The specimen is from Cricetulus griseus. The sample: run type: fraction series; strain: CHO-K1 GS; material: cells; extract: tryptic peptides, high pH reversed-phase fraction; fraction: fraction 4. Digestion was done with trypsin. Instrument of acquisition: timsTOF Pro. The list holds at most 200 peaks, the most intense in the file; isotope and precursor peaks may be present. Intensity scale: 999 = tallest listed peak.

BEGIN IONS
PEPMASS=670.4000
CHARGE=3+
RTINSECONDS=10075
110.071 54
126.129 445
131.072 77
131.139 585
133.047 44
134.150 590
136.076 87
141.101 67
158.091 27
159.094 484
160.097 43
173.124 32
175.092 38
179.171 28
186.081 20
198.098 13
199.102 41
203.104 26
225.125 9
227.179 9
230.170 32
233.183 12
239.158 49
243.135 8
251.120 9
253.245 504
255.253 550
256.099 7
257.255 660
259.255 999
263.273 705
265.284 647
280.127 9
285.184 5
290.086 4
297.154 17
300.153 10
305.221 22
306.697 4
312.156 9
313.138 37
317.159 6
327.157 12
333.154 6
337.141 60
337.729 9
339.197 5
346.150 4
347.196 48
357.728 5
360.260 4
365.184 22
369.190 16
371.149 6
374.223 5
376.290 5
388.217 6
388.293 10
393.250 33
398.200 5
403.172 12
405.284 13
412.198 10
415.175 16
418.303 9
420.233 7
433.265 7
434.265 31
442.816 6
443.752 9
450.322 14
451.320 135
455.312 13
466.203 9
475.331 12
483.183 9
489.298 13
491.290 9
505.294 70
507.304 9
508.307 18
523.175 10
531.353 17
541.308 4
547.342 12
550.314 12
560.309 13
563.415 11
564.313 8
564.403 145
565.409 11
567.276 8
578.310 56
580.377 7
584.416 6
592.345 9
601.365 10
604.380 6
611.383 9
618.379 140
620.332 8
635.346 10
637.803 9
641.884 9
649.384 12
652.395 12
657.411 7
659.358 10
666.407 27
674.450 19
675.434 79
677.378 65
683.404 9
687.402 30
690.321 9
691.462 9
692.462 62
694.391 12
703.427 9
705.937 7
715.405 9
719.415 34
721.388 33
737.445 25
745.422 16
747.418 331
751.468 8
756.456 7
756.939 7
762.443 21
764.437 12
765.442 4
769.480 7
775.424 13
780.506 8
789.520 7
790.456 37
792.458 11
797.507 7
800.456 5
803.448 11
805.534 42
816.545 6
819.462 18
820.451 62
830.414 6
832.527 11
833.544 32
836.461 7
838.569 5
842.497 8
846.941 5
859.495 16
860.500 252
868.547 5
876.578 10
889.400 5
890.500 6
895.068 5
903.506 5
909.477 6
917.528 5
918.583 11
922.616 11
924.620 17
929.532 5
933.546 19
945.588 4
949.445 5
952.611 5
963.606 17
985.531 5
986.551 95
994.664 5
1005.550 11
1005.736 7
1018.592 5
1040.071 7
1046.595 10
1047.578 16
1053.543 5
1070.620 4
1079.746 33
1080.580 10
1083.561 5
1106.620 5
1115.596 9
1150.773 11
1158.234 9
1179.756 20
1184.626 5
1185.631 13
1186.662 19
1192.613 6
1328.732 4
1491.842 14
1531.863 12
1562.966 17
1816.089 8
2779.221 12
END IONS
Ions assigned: 451.320: y1 +K(+304.21); 564.403: y2 +L; 692.462: y3 +Q; 805.534: y4 +L; 876.578: y5 +A; 963.606: y6 +S; 434.265: b1 +(+304.21)-E; 505.294: b2 +A; 618.379: b3 +L; 747.418: b4 +E; 860.500: b5 +L; 1046.595: b6 +W; 674.450: y3-H2O; 675.434: y3-NH3; 945.588: y6-H2O; 687.402: y9-H2O^2+; 842.497: b5-H2O; 1115.596: b7-H2O; 1186.662: b8-H2O; 1018.592: a6; 159.094: Imm-W; 126.129: reporter ion; 131.139: reporter ion; 134.150: reporter ion; 160.097: Imm-W iso1; 565.409: y2 iso1
Peptide candidates:
1. (+304.21)-EALELWSALQLK(+304.21) | 99%
Formula: C81[13C]14H155N17[15N]4O25
Mass error: -3.6 ppm
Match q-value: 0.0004
Neutral mass: 2008.178 Da
Likely co-fragmented peptide: (+304.21)-DGTVLC(+57.02)ELINSLYPEGQAPVK(+304.21)K(+304.21), 5+, precursor 669.58. Ions: 578.310: b3; 677.378: b4; 1079.746: y4; 1150.773: y5; 1192.613: b8